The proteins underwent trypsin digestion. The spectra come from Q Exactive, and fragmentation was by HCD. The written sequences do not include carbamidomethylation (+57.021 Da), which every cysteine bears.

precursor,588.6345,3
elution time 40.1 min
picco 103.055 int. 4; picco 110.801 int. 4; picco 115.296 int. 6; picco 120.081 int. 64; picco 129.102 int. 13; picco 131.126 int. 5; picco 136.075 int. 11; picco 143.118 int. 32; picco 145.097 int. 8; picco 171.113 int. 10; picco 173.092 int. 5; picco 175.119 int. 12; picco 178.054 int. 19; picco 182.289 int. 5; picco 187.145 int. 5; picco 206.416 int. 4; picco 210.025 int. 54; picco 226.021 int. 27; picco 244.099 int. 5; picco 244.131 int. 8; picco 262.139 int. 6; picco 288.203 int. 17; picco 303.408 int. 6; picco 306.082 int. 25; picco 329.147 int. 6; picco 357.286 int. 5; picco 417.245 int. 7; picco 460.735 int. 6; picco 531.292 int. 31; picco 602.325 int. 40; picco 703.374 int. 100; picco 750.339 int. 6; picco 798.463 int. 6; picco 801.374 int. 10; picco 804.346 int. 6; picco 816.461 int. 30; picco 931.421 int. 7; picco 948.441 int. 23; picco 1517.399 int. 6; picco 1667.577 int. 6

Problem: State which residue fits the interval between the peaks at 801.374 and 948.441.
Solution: The residue matching the gap of 147.067 is phenylalanine (F), residue mass 147.068.

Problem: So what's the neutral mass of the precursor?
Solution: Neutral mass = 3 × (m/z − 1.00728) = 1762.882 Da.

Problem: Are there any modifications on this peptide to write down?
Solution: None to report.

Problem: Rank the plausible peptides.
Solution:
1) AVDKDQSGFITANELR | secure

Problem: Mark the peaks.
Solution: {"120.081": "imm F", "143.118": "a2", "145.097": "internal TA-CO", "171.113": "b2", "173.092": "internal TA", "175.119": "y1", "244.131": "internal DK", "288.203": "y2", "417.245": "y3", "531.292": "y4", "602.325": "y5", "703.374": "y6", "801.374": "b8", "816.461": "y7", "931.421": "b9-NH3", "948.441": "b9"}

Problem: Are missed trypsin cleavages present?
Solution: 1, C-terminal to K4.

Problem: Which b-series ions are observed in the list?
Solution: b2, b8 and b9.